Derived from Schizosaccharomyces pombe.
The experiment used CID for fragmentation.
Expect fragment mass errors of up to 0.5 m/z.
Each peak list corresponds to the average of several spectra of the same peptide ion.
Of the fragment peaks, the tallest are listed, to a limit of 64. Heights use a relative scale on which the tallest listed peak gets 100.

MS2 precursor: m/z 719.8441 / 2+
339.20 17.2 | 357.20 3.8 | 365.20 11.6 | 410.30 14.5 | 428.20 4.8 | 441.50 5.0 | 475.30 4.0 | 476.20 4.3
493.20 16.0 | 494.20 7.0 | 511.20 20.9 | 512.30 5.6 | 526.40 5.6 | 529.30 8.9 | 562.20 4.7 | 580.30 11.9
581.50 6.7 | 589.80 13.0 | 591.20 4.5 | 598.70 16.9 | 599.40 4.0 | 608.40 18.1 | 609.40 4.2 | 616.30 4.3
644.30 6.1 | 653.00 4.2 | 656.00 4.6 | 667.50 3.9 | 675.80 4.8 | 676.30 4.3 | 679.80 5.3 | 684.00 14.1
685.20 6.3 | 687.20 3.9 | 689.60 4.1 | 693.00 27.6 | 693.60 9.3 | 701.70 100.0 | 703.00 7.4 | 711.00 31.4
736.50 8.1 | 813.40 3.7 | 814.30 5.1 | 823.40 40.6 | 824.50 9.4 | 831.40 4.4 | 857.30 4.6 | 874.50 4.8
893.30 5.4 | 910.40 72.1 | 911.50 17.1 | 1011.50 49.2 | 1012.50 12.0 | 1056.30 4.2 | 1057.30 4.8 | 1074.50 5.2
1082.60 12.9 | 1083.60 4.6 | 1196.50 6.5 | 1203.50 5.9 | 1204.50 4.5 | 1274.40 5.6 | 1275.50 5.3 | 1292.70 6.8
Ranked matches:
  ELNATSSQDQFAK, almost certain
Formula: C60H95N17O24; Intensity explained: 61%; Residues the ladder does not order: E1-L2, F11-K13
Ions assigned: 339.20 b(3)-H2O+, 357.20 b(3)+, 365.20 y(3)+, 410.30 b(4)-H2O+, 428.20 b(4)+, 475.30 y(4)-H2O+, 476.20 y(4)-NH3+, 493.20 y(4)+, 494.20 y(4)+ M+1, 511.20 b(5)-H2O+, 529.30 b(5)+, 589.80 y(11)-H2O++, 591.20 y(5)-NH3+, 598.70 y(11)++, 608.40 y(5)+, 609.40 y(5)+ M+1, 616.30 b(6)+, 711.00 p-H2O++, 736.50 y(6)+, 813.40 b(8)-H2O+, 814.30 b(8)-NH3+, 823.40 y(7)+, 824.50 y(7)+ M+1, 831.40 b(8)+, 910.40 y(8)+, 911.50 y(8)+ M+1, 1011.50 y(9)+, 1012.50 y(9)+ M+1, 1074.50 b(10)+, 1082.60 y(10)+, 1083.60 y(10)+ M+1, 1196.50 y(11)+, 1203.50 b(11)-H2O+